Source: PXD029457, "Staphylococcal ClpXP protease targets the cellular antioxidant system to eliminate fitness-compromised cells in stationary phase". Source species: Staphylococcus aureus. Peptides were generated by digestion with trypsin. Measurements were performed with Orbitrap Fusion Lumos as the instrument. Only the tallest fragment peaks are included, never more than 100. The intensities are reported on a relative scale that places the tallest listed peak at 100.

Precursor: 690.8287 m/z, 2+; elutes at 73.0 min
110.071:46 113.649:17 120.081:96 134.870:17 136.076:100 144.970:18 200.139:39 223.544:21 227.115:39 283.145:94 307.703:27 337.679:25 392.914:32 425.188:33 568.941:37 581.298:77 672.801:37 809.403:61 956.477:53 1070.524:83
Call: FYNFVEYGVDK, probable, 90%
Calculated mass: 1379.6398 Da; Mass error: +2.2 ppm; Matched intensity: 63%; Backbone bonds with an ion: 4 of 10; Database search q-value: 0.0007; Source protein: Serine hydroxymethyltransferase (glyA, P66803); Position in protein: 135-145; Organism: Staphylococcus aureus; Observed mass: 1379.643 Da
Fragment ions:
120.081 → F immonium
136.076 → Y immonium
283.145 → a2
425.188 → b3
581.298 → y5
809.403 → y7
956.477 → y8
1070.524 → y9